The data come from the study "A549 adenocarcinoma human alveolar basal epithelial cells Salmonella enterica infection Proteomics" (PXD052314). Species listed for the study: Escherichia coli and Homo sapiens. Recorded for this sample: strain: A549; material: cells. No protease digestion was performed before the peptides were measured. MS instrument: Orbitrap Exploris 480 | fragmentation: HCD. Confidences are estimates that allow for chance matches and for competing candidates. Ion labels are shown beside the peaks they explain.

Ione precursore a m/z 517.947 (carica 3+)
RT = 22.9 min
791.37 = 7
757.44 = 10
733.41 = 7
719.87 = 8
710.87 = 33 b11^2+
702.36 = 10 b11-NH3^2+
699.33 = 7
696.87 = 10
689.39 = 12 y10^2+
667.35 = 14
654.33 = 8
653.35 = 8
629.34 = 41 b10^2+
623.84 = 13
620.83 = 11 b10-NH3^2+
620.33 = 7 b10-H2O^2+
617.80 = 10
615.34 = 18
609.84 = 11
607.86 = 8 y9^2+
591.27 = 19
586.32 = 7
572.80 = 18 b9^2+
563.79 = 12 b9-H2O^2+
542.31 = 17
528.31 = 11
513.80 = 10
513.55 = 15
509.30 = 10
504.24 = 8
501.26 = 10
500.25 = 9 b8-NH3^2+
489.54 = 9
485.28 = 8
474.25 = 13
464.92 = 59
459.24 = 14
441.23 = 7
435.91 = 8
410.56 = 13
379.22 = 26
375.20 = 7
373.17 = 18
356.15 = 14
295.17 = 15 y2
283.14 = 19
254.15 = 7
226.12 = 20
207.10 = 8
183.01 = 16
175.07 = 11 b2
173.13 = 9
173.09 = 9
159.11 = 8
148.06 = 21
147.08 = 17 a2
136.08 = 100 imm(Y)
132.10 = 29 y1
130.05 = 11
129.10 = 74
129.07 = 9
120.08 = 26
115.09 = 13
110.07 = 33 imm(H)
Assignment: SSYHRKEKQLYL
P(correct): 90%
PTMs: none | Formula: C70H110N20O20 | Calculated mass: 1550.8205 Da | Intensity explained: 35% | Bond coverage: 5 of 11 | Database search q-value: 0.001 | Protein: Tetratricopeptide repeat protein 9C (TTC9C, Q8N5M4) | Protein's organism: Homo sapiens | Neutral mass: 1550.819 Da | Residues the ladder does not order: H4-Q9